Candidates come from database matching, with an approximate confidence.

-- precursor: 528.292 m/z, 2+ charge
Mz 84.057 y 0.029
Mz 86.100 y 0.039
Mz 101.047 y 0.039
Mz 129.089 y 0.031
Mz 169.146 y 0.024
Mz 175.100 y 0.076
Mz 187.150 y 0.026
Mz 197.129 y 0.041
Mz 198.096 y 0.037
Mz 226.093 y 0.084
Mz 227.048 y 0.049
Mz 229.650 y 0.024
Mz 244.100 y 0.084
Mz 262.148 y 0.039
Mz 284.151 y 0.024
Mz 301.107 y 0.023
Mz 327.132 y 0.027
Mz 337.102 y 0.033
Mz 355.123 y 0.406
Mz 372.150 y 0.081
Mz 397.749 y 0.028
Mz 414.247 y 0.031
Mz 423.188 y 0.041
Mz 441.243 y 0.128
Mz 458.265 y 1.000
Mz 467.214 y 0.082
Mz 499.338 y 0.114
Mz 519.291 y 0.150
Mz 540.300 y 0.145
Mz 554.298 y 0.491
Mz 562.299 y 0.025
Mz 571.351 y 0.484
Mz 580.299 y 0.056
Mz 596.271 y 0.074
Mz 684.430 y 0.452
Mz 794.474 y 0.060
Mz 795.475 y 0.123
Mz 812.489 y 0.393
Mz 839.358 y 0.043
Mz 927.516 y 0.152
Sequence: QDQLLPVSR [almost certain]
Elemental formula: C45H78N14O15; Share of listed intensity explained: 61%; Bond coverage: 6 of 8; Measured neutral mass: 1054.569 Da; Cleavage: one end was not made by the enzyme
Ion assignments:
262.15: y2
458.27: y4
571.35: y5
684.43: y6
812.49: y7
927.52: y8
372.15: b3
441.24: y4-NH3
794.47: y7-H2O
355.12: b3-NH3
580.30: b5-H2O

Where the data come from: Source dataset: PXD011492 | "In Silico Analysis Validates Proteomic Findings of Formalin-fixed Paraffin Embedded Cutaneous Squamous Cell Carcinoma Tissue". The sample is from Homo sapiens. Recorded for this sample: material: skin tissue, formalin-fixed paraffin-embedded, laser-capture microdissected; clinical group: cutaneous squamous cell carcinoma tumor. Enzyme used for proteolysis: trypsin. MS instrument: LTQ Orbitrap.